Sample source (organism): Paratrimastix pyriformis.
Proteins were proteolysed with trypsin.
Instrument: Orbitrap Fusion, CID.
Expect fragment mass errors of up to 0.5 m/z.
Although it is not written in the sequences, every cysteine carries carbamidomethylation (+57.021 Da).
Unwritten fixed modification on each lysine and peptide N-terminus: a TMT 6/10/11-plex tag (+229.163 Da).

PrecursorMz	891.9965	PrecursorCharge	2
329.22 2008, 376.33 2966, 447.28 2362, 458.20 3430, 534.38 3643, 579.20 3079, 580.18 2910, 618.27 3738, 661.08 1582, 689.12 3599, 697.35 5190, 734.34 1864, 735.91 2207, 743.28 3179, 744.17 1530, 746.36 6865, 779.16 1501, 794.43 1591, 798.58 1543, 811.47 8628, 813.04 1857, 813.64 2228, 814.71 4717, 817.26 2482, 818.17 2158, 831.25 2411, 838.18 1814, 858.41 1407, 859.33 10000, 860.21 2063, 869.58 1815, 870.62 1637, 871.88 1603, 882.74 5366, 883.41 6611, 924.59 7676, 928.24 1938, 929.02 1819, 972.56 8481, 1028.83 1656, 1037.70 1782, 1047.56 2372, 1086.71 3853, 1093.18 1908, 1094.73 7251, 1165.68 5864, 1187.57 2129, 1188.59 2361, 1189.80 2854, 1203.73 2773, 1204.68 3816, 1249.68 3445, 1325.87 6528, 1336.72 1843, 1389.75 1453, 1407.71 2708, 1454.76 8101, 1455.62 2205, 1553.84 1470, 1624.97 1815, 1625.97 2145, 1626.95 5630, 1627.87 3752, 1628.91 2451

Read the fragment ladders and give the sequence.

For the precursor at m/z 891.9965 in charge state 2+, the neutral mass is 1781.978 Da.

From the C-terminus, the y series, with water plus one proton (19.018) as its origin:
y1 376.33: +357.31 = K(+229.16)
y2 447.28: +70.95 = A
y3 534.38: +87.10 = S
y4 697.35: +162.97 = Y
y5 811.47: +114.12 = N
y6 924.59: +113.12 = L/I
y7 1037.70: +113.11 = L/I
y8 1094.73: +57.03 = G
y9 1165.68: +70.95 = A
y10 1325.87: +160.19 = C(+57.02)
y11 1454.76: +128.89 = E
Remaining mass between the last y ion and MH+: 328.23 = V with the terminal +229.16

b-ion series, N-terminus onward, starting at 1.007 (a proton):
b1 329.22: +328.21 = V with the terminal +229.16
b2 458.20: +128.98 = E
b3 618.27: +160.07 = C(+57.02)
b? 746.36: +128.09 = perhaps Q, or A + G (order unknown)
b? 859.33: +112.97 = L/I
b? 972.56: +113.23 = L/I
b? 1086.71: +114.15 = N
b? 1249.68: +162.97 = Y
b? 1336.72: +87.04 = S
b? 1407.71: +70.99 = A
From the end of the b ladder to the whole peptide (MH+, less water): 357.27 = K(+229.16)

So the match is VECAGIINYSAK, and its mass works out to 1781.975 Da. The steps do not tell L from I, so the letters chosen there are not shown by the ladders.

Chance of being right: 0.99
Peak identities: 376.33 = y1, 447.28 = y2, 534.38 = y3, 697.35 = y4, 811.47 = y5, 924.59 = y6, 1037.70 = y7, 1094.73 = y8, 1165.68 = y9, 1325.87 = y10, 1454.76 = y11, 329.22 = b1, 458.20 = b2, 618.27 = b3, 746.36 = b5, 859.33 = b6, 972.56 = b7, 1086.71 = b8, 1249.68 = b9, 1336.72 = b10, 1407.71 = b11, 794.43 = y5-NH3, 1389.75 = b11-H2O, 883.41 = precursor-H2O++, 860.21 = b6 isotope, 1455.62 = y11 isotope